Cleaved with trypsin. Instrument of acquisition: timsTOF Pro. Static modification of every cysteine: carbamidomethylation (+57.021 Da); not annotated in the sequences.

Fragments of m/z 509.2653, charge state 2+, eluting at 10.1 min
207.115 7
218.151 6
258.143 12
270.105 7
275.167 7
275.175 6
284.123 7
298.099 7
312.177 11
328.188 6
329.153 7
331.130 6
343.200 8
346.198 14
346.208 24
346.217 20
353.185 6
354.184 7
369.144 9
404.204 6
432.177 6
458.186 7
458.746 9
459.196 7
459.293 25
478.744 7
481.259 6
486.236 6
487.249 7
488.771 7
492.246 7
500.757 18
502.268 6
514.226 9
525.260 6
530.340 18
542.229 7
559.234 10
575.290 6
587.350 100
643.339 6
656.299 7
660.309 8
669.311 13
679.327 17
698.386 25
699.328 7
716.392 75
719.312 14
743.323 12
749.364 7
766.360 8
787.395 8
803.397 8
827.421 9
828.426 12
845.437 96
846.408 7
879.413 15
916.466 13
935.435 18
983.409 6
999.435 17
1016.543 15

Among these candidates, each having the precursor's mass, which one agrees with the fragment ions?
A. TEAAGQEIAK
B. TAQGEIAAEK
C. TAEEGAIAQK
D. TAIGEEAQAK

Answer: C
Compare the matched b and y ions: 4 for A, 3 for B, 10 for C and 6 for D.

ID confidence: firm, 99%
Marked peaks:
y2-NH3: 258.143
y2: 275.175
b3-H2O: 284.123
y3: 346.208
y9^2+: 458.746
y4: 459.293
prec-NH3^2+: 500.757
y5: 530.340
b6: 559.234
y6: 587.350
y7-H2O: 698.386
y7: 716.392
y8-H2O: 827.421
y8: 845.437
y9: 916.466